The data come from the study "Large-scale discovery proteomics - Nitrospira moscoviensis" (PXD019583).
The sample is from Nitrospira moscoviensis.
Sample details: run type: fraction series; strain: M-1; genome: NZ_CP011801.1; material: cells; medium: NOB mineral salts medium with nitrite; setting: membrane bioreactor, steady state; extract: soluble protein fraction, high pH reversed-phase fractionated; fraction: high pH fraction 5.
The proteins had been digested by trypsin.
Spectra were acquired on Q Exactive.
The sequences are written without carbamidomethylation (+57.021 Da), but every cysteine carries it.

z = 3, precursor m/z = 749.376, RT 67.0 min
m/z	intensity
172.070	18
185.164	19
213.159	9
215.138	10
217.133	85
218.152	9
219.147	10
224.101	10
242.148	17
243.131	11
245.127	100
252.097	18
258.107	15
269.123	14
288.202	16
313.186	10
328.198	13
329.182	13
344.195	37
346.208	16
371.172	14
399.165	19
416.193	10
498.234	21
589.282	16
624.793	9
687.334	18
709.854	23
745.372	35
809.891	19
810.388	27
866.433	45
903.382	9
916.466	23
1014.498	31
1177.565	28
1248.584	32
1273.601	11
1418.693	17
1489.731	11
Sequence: GNPFVIEAGLAYGNRPEDQAK
Confidence: confident
Mods: none
Elemental formula: C99H152N28O32
Monoisotopic mass: 2245.1127 Da
Share of listed intensity explained: 89%
Backbone bonds with an ion: 13 of 20
Source protein: Type 2 DNA topoisomerase 6 subunit B (top6B, A0A0K2GCK6)
Residues the ladder does not order: G1-N2, G9-L10, G13-R15, P16-D18, A20-K21
Peak identities: 172.070 [b2]; 185.164 [int VI-CO]; 213.159 [int VI]; 215.138 [int IE-CO]; 217.133 [int PF-CO]; 218.152 [y2]; 242.148 [int AGL]; 243.131 [int IE]; 245.127 [int PF]; 252.097 [b3-NH3]; 258.107 [int EAG]; 269.123 [b3]; 313.186 [int AGLA]; 328.198 [y3-H2O]; 329.182 [y3-NH3]; 344.195 [int PFV]; 346.208 [y3]; 399.165 [b4-NH3]; 416.193 [b4]; 498.234 [b5-NH3]; 589.282 [y10++]; 624.793 [y11++]; 687.334 [y6]; 709.854 [y13++]; 745.372 [y14++]; 809.891 [y15++]; 810.388 [y15++ M+1]; 866.433 [y16++]; 1014.498 [y9]; 1177.565 [y10]; 1248.584 [y11]; 1418.693 [y13]; 1489.731 [y14]